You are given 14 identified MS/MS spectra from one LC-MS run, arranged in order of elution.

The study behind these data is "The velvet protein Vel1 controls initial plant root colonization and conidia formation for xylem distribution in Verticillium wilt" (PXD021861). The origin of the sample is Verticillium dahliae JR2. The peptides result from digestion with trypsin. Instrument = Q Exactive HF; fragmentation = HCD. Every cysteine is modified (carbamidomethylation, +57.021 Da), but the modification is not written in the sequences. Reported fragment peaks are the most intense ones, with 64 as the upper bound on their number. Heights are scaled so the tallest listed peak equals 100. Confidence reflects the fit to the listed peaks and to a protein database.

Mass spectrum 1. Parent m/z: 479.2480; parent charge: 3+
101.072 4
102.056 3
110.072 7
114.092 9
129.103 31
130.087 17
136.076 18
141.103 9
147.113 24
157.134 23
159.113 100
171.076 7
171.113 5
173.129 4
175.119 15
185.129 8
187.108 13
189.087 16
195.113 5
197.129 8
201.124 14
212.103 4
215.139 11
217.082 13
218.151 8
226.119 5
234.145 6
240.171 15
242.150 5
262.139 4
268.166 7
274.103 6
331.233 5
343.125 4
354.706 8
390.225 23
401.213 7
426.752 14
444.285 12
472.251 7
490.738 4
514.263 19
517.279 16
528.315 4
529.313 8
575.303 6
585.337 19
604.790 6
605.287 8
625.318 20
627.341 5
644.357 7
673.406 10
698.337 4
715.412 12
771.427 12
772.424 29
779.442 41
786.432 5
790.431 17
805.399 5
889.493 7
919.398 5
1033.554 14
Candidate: SVSEGSVSKEDLAK (0.99)
Modifications: none; Explained intensity: 42%; Precursor neutral mass: 1434.722 Da
Matched peaks: 147.113 (y_1); 218.151 (y_2); 331.233 (y_3); 575.303 (y_5); 790.431 (y_7); 889.493 (y_8); 1033.554 (y_10); 517.279 (y_10++); 625.318 (y_12++); 187.108 (b_2); 129.103 (y_1-H2O); 130.087 (y_1-NH3); 201.124 (y_2-NH3); 772.424 (y_7-H2O); 159.113 (a_2); 274.103 (SEG internal); 102.056 (imm E)

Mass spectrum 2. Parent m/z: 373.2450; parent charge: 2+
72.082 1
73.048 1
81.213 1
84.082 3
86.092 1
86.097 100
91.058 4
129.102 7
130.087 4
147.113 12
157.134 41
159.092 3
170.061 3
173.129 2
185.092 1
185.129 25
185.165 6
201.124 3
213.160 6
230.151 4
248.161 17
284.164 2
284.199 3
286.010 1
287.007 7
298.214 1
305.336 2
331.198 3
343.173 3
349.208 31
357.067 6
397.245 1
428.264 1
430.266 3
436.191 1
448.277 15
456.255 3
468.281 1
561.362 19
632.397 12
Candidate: LAIVTTK (0.99)
Modifications: none; Explained intensity: 88%; Precursor neutral mass: 744.475 Da
Matched peaks: 147.113 (y_1); 248.161 (y_2); 349.208 (y_3); 448.277 (y_4); 561.362 (y_5); 632.397 (y_6); 185.129 (b_2); 298.214 (b_3); 129.102 (y_1-H2O); 130.087 (y_1-NH3); 230.151 (y_2-H2O); 331.198 (y_3-H2O); 430.266 (y_4-H2O); 157.134 (a_2); 173.129 (VT-CO internal); 185.165 (IV-CO internal); 201.124 (VT internal); 213.160 (IV internal); 284.199 (AIV internal); 72.082 (imm V); 84.082 (imm K-NH3); 86.097 (imm L/I)

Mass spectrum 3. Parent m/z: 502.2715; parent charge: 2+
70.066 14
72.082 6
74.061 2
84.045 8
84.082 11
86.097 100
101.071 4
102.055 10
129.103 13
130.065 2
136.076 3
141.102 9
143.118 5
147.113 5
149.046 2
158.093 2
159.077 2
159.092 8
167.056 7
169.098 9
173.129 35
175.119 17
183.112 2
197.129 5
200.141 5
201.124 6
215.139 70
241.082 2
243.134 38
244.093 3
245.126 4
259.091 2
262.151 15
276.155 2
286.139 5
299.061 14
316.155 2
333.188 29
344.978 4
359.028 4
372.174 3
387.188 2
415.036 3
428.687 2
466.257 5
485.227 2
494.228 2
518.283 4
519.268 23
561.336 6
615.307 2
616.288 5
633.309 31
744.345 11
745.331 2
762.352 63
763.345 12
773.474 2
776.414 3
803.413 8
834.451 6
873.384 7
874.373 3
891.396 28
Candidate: TVDAVIEEK (0.98)
Modifications: none; Explained intensity: 31%; Precursor neutral mass: 1002.528 Da
Matched peaks: 147.113 (y_1); 276.155 (y_2); 518.283 (y_4); 803.413 (y_7); 201.124 (b_2); 316.155 (b_3); 387.188 (b_4); 129.103 (y_1-H2O); 183.112 (b_2-H2O); 74.061 (a_1); 173.129 (a_2); 286.139 (VDA internal); 72.082 (imm V); 84.045 (imm E-H2O); 84.082 (imm K-NH3); 86.097 (imm L/I); 102.055 (imm E)

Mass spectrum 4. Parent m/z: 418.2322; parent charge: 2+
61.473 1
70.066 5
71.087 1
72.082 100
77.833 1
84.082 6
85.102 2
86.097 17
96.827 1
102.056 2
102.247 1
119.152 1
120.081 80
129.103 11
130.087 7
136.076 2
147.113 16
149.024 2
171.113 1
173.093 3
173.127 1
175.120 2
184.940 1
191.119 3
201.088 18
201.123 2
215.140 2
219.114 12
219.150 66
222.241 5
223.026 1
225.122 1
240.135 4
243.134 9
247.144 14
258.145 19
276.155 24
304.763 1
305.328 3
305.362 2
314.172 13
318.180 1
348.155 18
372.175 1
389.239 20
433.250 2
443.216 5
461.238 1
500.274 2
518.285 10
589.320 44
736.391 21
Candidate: VFAEIEK (0.99)
Modifications: none; Explained intensity: 93%; Precursor neutral mass: 834.450 Da
Matched peaks: 147.113 (y_1); 276.155 (y_2); 389.239 (y_3); 518.285 (y_4); 589.320 (y_5); 736.391 (y_6); 247.144 (b_2); 318.180 (b_3); 129.103 (y_1-H2O); 130.087 (y_1-NH3); 258.145 (y_2-H2O); 500.274 (y_4-H2O); 219.150 (a_2); 173.093 (AE-CO internal); 191.119 (FA-CO internal); 201.088 (AE internal); 215.140 (EI-CO internal); 219.114 (FA internal); 225.122 (EI-H2O internal); 243.134 (EI internal); 314.172 (AEI internal); 348.155 (FAE internal); 372.175 (EIE internal); 443.216 (AEIE internal); 461.238 (FAEI internal); 72.082 (imm V); 84.082 (imm K-NH3); 86.097 (imm L/I); 102.056 (imm E); 120.081 (imm F)

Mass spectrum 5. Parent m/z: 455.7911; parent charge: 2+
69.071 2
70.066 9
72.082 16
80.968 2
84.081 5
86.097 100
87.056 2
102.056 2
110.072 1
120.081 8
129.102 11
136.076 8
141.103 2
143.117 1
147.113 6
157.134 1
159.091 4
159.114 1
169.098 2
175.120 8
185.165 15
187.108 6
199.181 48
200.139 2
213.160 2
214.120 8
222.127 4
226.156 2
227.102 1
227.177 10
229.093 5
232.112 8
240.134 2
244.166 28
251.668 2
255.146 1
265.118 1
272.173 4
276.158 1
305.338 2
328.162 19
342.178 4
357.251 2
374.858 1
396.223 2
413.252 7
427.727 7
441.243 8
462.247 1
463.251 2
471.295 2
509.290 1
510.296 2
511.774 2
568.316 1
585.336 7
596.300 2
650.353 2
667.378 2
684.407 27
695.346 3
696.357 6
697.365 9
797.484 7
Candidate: IIVNNLPK (0.99)
Modifications: none; Explained intensity: 74%; Precursor neutral mass: 909.568 Da
Matched peaks: 147.113 (y_1); 244.166 (y_2); 357.251 (y_3); 471.295 (y_4); 585.336 (y_5); 684.407 (y_6); 797.484 (y_7); 227.177 (b_2); 129.102 (y_1-H2O); 226.156 (y_2-H2O); 568.316 (y_5-NH3); 667.378 (y_6-NH3); 199.181 (a_2); 185.165 (IV-CO internal); 213.160 (IV internal); 214.120 (VN internal); 229.093 (NN internal); 328.162 (VNN internal); 342.178 (NNL internal); 441.243 (IVNN internal); 70.066 (imm P); 72.082 (imm V); 84.081 (imm K-NH3); 86.097 (imm L/I); 87.056 (imm N)

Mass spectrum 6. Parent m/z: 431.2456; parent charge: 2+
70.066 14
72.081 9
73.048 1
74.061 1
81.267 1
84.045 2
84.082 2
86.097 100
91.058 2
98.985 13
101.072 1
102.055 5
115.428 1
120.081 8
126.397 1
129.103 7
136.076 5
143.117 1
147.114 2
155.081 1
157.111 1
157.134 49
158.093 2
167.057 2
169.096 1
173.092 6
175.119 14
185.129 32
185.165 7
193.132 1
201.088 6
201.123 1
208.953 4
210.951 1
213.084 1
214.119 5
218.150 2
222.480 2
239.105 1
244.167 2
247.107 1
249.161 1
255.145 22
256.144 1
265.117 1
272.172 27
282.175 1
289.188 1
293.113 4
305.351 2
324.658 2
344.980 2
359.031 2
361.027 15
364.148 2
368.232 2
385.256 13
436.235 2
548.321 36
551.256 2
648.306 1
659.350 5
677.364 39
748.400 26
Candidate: LAEYLPR (0.99)
Modifications: none; Explained intensity: 77%; Precursor neutral mass: 860.477 Da
Matched peaks: 175.119 (y_1); 272.172 (y_2); 385.256 (y_3); 548.321 (y_4); 677.364 (y_5); 748.400 (y_6); 185.129 (b_2); 158.093 (y_1-NH3); 255.145 (y_2-NH3); 368.232 (y_3-NH3); 659.350 (y_5-H2O); 157.134 (a_2); 173.092 (AE-CO internal); 201.088 (AE internal); 265.117 (EY-CO internal); 293.113 (EY internal); 364.148 (AEY internal); 70.066 (imm P); 84.045 (imm E-H2O); 86.097 (imm L/I); 102.055 (imm E); 136.076 (imm Y)

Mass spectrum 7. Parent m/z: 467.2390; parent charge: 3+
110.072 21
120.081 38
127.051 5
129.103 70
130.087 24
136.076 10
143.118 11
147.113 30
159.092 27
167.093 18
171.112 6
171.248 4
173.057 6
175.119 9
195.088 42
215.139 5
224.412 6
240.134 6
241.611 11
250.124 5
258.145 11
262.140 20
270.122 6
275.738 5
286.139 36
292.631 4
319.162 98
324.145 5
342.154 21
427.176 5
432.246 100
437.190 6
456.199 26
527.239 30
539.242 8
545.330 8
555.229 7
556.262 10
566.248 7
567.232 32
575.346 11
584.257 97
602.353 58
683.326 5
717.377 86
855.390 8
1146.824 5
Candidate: GHFNAGVDGLLGDK (0.99)
Modifications: none; Explained intensity: 85%; Precursor neutral mass: 1398.695 Da
Matched peaks: 147.113 (y_1); 262.140 (y_2); 319.162 (y_3); 432.246 (y_4); 545.330 (y_5); 602.353 (y_6); 717.377 (y_7); 195.088 (b_2); 342.154 (b_3); 456.199 (b_4); 527.239 (b_5); 584.257 (b_6); 292.631 (b_6++); 683.326 (b_7); 129.103 (y_1-H2O); 130.087 (y_1-NH3); 324.145 (b_3-H2O); 566.248 (b_6-H2O); 567.232 (b_6-NH3); 167.093 (a_2); 556.262 (a_6); 143.118 (GL-CO internal); 171.112 (GL internal); 173.057 (DG internal); 286.139 (DGL internal); 110.072 (imm H); 120.081 (imm F)

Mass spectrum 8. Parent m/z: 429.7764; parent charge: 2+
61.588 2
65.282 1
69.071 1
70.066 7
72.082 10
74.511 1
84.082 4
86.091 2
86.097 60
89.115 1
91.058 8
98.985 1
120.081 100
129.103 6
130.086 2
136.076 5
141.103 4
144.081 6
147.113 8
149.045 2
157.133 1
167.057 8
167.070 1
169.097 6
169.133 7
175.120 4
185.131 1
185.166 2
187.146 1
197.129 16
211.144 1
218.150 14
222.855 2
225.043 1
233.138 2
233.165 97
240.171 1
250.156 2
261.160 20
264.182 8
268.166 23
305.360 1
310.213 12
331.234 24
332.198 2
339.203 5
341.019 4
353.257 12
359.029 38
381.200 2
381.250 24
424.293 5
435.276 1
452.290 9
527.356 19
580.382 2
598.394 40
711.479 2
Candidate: FIAPVIAK (0.99)
Modifications: none; Explained intensity: 79%; Precursor neutral mass: 857.538 Da
Matched peaks: 147.113 (y_1); 218.150 (y_2); 331.234 (y_3); 527.356 (y_5); 264.182 (y_5++); 598.394 (y_6); 711.479 (y_7); 261.160 (b_2); 332.198 (b_3); 129.103 (y_1-H2O); 130.086 (y_1-NH3); 233.165 (a_2); 141.103 (AP-CO internal); 157.133 (IA-CO internal); 169.097 (AP internal); 169.133 (PV-CO internal); 185.131 (IA internal); 197.129 (PV internal); 268.166 (APV internal); 310.213 (PVI internal); 381.250 (IAPV internal); 70.066 (imm P); 72.082 (imm V); 84.082 (imm K-NH3); 86.097 (imm L/I); 120.081 (imm F)

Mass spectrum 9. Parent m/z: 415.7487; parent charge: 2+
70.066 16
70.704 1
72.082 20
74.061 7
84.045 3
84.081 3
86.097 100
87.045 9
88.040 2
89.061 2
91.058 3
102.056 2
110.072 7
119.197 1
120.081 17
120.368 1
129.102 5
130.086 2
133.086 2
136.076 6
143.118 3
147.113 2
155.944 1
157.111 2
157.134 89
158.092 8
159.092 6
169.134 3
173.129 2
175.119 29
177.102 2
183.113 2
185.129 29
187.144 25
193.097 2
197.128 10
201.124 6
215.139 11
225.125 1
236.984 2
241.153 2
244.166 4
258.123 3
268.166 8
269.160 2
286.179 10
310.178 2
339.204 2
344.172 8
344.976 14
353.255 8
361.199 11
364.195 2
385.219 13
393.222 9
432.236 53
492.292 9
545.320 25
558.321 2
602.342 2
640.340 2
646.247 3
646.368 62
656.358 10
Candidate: ALTLAWR (0.98)
Modifications: none; Explained intensity: 69%; Precursor neutral mass: 829.483 Da
Matched peaks: 175.119 (y_1); 361.199 (y_2); 432.236 (y_3); 545.320 (y_4); 646.368 (y_5); 185.129 (b_2); 286.179 (b_3); 158.092 (y_1-NH3); 344.172 (y_2-NH3); 268.166 (b_3-H2O); 157.134 (a_2); 187.144 (LT-CO internal); 197.128 (LT-H2O internal); 215.139 (LT internal); 258.123 (AW internal); 74.061 (imm T); 86.097 (imm L/I); 159.092 (imm W)

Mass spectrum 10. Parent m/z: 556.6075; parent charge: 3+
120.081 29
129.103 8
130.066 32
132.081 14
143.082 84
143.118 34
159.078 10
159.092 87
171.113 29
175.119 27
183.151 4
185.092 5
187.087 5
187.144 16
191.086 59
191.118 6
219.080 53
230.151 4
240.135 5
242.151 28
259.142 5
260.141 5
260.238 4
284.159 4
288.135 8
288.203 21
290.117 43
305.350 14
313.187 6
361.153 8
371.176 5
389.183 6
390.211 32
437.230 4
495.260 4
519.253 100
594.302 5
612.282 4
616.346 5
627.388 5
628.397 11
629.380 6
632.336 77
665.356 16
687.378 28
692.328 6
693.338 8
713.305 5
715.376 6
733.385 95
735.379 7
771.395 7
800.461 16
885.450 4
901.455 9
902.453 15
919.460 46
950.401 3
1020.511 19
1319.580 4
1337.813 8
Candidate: SMAVASTTWTIENTR (0.99)
Modifications: none; Explained intensity: 64%; Precursor neutral mass: 1666.801 Da
Matched peaks: 175.119 (y_1); 390.211 (y_3); 519.253 (y_4); 632.336 (y_5); 733.385 (y_6); 919.460 (y_7); 1020.511 (y_8); 219.080 (b_2); 290.117 (b_3); 389.183 (b_4); 259.142 (y_2-NH3); 715.376 (y_6-H2O); 901.455 (y_7-H2O); 371.176 (b_4-H2O); 191.086 (a_2); 143.118 (AV-CO internal); 159.078 (AS internal); 171.113 (AV internal); 242.151 (AVA internal); 260.141 (TW-CO internal); 288.135 (TW internal); 159.092 (imm W)

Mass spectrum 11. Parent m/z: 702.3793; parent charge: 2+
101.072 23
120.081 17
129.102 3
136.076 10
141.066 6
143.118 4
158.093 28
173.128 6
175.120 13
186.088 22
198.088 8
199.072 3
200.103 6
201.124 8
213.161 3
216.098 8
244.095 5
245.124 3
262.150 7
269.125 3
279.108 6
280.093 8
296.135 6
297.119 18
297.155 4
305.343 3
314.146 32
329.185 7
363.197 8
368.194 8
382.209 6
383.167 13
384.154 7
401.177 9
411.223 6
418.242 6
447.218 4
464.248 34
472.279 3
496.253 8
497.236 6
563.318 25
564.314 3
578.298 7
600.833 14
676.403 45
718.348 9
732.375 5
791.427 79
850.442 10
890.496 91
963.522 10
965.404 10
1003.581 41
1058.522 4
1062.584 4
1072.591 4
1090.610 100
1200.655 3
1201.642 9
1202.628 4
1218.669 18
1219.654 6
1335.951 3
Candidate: NAQSLVDLVTTSR (0.99)
Modifications: none; Explained intensity: 80%; Precursor neutral mass: 1402.744 Da
Matched peaks: 175.120 (y_1); 262.150 (y_2); 363.197 (y_3); 464.248 (y_4); 563.318 (y_5); 676.403 (y_6); 791.427 (y_7); 890.496 (y_8); 1003.581 (y_9); 1090.610 (y_10); 1218.669 (y_11); 186.088 (b_2); 314.146 (b_3); 401.177 (b_4); 245.124 (y_2-NH3); 447.218 (y_4-NH3); 1072.591 (y_10-H2O); 1200.655 (y_11-H2O); 1201.642 (y_11-NH3); 600.833 (y_11-H2O++); 296.135 (b_3-H2O); 297.119 (b_3-NH3); 383.167 (b_4-H2O); 384.154 (b_4-NH3); 496.253 (b_5-H2O); 497.236 (b_5-NH3); 158.093 (a_2); 173.128 (SL-CO internal); 198.088 (QS-H2O internal); 200.103 (AQ internal); 201.124 (SL internal); 213.161 (LV internal); 216.098 (QS internal); 329.185 (QSL internal); 101.072 (imm Q)

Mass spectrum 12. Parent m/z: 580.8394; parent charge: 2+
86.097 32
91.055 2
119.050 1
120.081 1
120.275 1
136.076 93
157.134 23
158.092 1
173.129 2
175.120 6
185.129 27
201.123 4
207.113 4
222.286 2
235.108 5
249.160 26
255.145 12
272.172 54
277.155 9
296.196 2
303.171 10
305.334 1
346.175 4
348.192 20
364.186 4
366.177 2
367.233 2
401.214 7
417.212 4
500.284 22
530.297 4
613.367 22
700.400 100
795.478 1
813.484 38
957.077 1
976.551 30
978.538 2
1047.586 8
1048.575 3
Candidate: LAYLSLVEPR (0.99)
Modifications: none; Explained intensity: 94%; Precursor neutral mass: 1159.664 Da
Matched peaks: 175.120 (y_1); 272.172 (y_2); 401.214 (y_3); 500.284 (y_4); 613.367 (y_5); 700.400 (y_6); 813.484 (y_7); 976.551 (y_8); 1047.586 (y_9); 185.129 (b_2); 348.192 (b_3); 158.092 (y_1-NH3); 255.145 (y_2-NH3); 795.478 (y_7-H2O); 530.297 (b_5-H2O); 157.134 (a_2); 173.129 (LS-CO internal); 201.123 (LS internal); 207.113 (AY-CO internal); 235.108 (AY internal); 249.160 (YL-CO internal); 277.155 (YL internal); 346.175 (YLS-H2O internal); 364.186 (YLS internal); 86.097 (imm L/I); 136.076 (imm Y)

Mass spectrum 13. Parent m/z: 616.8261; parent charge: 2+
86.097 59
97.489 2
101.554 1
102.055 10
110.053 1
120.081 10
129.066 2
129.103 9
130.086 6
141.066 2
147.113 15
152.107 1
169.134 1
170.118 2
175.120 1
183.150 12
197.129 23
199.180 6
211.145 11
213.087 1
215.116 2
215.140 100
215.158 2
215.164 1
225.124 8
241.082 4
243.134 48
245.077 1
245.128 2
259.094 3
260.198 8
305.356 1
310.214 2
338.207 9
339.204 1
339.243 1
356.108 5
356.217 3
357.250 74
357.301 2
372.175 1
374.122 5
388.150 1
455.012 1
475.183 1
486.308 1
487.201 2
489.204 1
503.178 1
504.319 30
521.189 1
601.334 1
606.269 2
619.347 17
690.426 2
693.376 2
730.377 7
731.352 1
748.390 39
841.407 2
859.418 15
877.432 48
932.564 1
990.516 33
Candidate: ELLEEDFPLK (0.99)
Modifications: none; Explained intensity: 89%; Precursor neutral mass: 1231.638 Da
Matched peaks: 147.113 (y_1); 260.198 (y_2); 357.250 (y_3); 504.319 (y_4); 619.347 (y_5); 748.390 (y_6); 877.432 (y_7); 990.516 (y_8); 243.134 (b_2); 356.217 (b_3); 129.103 (y_1-H2O); 130.086 (y_1-NH3); 339.243 (y_3-H2O); 486.308 (y_4-H2O); 601.334 (y_5-H2O); 730.377 (y_6-H2O); 859.418 (y_7-H2O); 225.124 (b_2-H2O); 338.207 (b_3-H2O); 102.055 (a_1); 215.140 (a_2); 183.150 (PL-CO internal); 211.145 (PL internal); 241.082 (EE-H2O internal); 245.077 (ED internal); 245.128 (FP internal); 259.094 (EE internal); 356.108 (EED-H2O internal); 372.175 (LEE internal); 374.122 (EED internal); 487.201 (LEED internal); 521.189 (EEDF internal); 86.097 (imm L/I); 120.081 (imm F)

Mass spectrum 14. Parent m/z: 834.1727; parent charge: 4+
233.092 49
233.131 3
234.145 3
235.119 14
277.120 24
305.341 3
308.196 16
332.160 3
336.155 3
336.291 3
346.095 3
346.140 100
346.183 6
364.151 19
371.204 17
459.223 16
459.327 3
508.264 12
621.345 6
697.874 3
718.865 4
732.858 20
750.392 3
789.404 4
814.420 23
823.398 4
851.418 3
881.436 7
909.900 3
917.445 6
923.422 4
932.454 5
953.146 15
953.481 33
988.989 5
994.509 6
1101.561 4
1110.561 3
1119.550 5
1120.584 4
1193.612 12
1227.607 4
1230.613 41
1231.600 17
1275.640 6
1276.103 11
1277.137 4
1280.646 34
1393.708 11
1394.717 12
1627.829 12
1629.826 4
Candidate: (ac)-AYSLPPLPYAYDALEPHISAQIMELHHSK (0.99)
Modifications: acetylation on the N-terminus; Explained intensity: 64%; Precursor neutral mass: 3332.662 Da
Matched peaks: 234.145 (y_2); 371.204 (y_3); 508.264 (y_4); 621.345 (y_5); 750.392 (y_6); 881.436 (y_7); 994.509 (y_8); 1193.612 (y_10); 1280.646 (y_11); 1393.708 (y_12); 1627.829 (y_14); 814.420 (y_14++); 1275.640 (y_22++); 953.146 (y_25+++); 277.120 (b_2); 364.151 (b_3); 346.140 (b_3-H2O); 459.223 (b_4-H2O); 336.155 (a_3); 235.119 (PH internal); 308.196 (LPP internal); 332.160 (PYA internal); 953.481 (y_25+++ isotope); 1394.717 (y_12 isotope)